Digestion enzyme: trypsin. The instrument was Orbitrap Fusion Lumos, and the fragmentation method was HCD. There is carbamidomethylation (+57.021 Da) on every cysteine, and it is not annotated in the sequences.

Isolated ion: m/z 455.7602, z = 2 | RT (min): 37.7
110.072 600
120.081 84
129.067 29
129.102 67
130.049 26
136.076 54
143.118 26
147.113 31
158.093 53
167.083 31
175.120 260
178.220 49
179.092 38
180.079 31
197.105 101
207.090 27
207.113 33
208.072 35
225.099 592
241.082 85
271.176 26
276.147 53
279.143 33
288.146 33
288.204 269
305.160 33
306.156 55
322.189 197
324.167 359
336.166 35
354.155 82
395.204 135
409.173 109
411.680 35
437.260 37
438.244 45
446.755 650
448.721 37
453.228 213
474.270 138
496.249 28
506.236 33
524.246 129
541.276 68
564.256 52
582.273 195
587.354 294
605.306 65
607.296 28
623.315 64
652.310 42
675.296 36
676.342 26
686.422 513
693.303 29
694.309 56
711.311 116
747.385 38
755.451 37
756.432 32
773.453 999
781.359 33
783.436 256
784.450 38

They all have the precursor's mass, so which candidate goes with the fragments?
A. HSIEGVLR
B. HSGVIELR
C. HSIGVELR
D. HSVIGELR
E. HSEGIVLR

The answer is HSVIGELR, option D. b and y ions that find a matching peak: 7 for A, 6 for B, 7 for C, 9 for D and 7 for E.

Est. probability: 99%
Annotation:
  110.072 H immonium
  158.093 y1-NH3
  175.120 y1
  197.105 a2
  207.090 b2-H2O
  225.099 b2
  271.176 y2-NH3
  288.204 y2
  306.156 b3-H2O
  324.167 b3
  446.755 parent-H2O++
  474.270 y4
  587.354 y5
  605.306 b6-H2O
  623.315 b6
  686.422 y6
  756.432 y7-NH3
  773.453 y7